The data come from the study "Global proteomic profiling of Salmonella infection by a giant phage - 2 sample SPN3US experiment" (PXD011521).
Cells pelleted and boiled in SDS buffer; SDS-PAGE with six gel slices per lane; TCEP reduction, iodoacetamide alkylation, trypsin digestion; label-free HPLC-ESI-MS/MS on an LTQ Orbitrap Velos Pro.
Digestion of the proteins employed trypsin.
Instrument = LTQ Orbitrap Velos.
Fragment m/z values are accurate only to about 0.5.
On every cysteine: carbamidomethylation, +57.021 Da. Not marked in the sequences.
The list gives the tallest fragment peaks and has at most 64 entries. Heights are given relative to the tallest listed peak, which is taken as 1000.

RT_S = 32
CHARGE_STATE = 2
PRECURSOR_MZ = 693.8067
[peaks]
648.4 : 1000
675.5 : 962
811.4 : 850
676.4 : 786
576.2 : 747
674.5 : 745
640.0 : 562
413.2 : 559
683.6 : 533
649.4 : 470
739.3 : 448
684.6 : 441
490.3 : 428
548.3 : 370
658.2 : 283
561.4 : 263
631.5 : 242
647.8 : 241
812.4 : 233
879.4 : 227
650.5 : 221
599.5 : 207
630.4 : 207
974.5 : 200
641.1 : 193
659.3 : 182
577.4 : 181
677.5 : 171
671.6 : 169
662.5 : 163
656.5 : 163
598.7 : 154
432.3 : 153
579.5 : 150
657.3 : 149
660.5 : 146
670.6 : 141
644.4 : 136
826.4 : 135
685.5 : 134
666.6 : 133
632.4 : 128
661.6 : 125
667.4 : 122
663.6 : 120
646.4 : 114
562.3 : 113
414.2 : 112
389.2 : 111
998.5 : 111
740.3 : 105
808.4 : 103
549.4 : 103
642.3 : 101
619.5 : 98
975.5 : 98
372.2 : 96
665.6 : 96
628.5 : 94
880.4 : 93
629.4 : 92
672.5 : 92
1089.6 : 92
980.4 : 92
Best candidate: (+26.02)-VGDDYYSATQNK, very likely
Monoisotopic mass: 1385.6099 Da
Error: -8.0 ppm
Cleavages seen: 7 of 11
Measured neutral mass: 1385.599 Da
Stretches of unproven order: V1-D3, Q10-K12
Fragment ions: 648.4 = y6 | 811.4 = y7 | 576.2 = b5 | 413.2 = b4 | 649.4 = y6 iso1 | 739.3 = b6 | 490.3 = y4 | 561.4 = y5 | 812.4 = y7 iso1 | 879.4 = b8-H2O | 974.5 = y8 | 577.4 = b5 iso1 | 826.4 = b7 | 562.3 = y5 iso1 | 414.2 = b4 iso1 | 389.2 = y3 | 998.5 = b9 | 740.3 = b6 iso1 | 808.4 = b7-H2O | 975.5 = y8 iso1 | 372.2 = y3-NH3 | 880.4 = b8-H2O iso1 | 1089.6 = y9 | 980.4 = b9-H2O